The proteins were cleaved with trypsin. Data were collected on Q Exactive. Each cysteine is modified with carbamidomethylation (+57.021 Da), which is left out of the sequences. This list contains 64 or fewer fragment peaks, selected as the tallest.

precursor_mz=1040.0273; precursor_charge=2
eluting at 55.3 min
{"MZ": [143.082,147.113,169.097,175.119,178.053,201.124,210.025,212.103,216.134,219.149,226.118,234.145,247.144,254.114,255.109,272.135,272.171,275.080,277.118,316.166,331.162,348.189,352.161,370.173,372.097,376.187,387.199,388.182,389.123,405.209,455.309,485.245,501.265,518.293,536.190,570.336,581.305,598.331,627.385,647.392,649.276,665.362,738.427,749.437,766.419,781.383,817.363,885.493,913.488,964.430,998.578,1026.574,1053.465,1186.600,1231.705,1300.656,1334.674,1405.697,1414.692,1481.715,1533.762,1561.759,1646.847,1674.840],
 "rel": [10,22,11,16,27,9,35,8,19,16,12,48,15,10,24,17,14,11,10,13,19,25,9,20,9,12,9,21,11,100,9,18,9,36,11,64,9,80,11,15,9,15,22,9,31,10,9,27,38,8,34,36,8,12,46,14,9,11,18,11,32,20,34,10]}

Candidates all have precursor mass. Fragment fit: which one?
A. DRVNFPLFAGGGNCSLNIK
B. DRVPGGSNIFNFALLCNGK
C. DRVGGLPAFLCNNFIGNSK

Answer: C
In terms of matched b and y ions, the counts are 3 for A, 2 for B and 19 for C.

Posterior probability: 99%
Assigned peaks:
ion	m/z
y1	147.113
int PA	169.097
y2-H2O	216.134
y2	234.145
b2-NH3	255.109
b2	272.135
int CN	275.080
int PAF	316.166
y3-NH3	331.162
y3	348.189
y4-H2O	387.199
y4-NH3	388.182
int CNN	389.123
y4	405.209
b5	485.245
y5-NH3	501.265
y5	518.293
int CNNF	536.190
a6	570.336
b6-NH3	581.305
b6	598.331
y6	665.362
a8	738.427
b8	766.419
b14++	781.383
a9	885.493
b9	913.488
a10	998.578
b10	1026.574
b11	1186.600
b12	1300.656
b13	1414.692
y13	1481.715
a14	1533.762
b14	1561.759
a15	1646.847
b15	1674.840